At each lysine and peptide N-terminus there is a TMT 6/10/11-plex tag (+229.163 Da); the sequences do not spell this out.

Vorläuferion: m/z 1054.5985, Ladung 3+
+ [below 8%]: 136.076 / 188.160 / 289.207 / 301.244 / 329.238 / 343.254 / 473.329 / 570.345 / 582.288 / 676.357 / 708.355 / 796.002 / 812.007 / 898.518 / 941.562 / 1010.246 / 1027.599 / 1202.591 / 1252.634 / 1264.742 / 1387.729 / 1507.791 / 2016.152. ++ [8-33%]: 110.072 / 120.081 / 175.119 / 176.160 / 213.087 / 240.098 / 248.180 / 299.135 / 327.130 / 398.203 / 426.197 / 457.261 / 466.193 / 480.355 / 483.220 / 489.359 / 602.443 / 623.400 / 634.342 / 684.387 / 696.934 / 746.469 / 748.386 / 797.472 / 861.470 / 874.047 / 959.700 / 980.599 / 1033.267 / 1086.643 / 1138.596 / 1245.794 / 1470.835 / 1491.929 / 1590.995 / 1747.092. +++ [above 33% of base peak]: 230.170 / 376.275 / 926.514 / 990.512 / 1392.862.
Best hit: GM(+15.99)SLNLEPDNVGVVVFGNDKLIK, 99%
PTMs: oxidation on M2; Elemental formula: C133[13C]12H240N31[15N]3O41S; Precursor mass error: -1.2 ppm; Matched intensity: 77%; Bond coverage: 14 of 22; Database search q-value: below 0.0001; Source protein: ATP synthase subunit alpha (ATP5F1A, F6XUJ2); Protein's organism: Equus caballus; Precursor neutral mass: 3160.774 Da
Fragment ions: Imm-F (120.081) | internal PD (213.087) | tag ion (230.170) | internal PDN (327.130) | y1 (376.275) | internal PDNV (426.197) | b3-64 (457.261) | y4^2 (480.355) | internal PDNVG (483.220) | y2 (489.359) | b4-64 (570.345) | internal PDNVGV (582.288) | y3 (602.443) | y7^2 (623.400) | b4 (634.342) | b5-64 (684.387) | y8^2 (696.934) | y9^2 (746.469) | b5 (748.386) | y10^2 (796.002) | b6-64 (797.472) | b6 (861.470) | y12^2 (874.047) | b7-64 (926.514) | y4 (959.700) | y14^2 (980.599) | b7 (990.512) | precursor-64^3 (1033.267) | y16^2 (1086.643) | b9-64 (1138.596) | b9 (1202.591) | y7 (1245.794) | b10-64 (1252.634) | y8 (1392.862) | y9 (1491.929) | b13-64 (1507.791) | y10 (1590.995) | y12 (1747.092)

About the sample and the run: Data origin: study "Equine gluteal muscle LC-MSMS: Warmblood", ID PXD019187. The sample was obtained from Equus caballus. Sample details: strain: Warmblood; material: gluteus medius muscle; mixed groups: myofibrillar myopathy and control horses in one TMT10 set; extract: RIPA buffer protein extract, tryptic peptides. Enzyme used for proteolysis: trypsin. Instrument of acquisition: Q Exactive HF.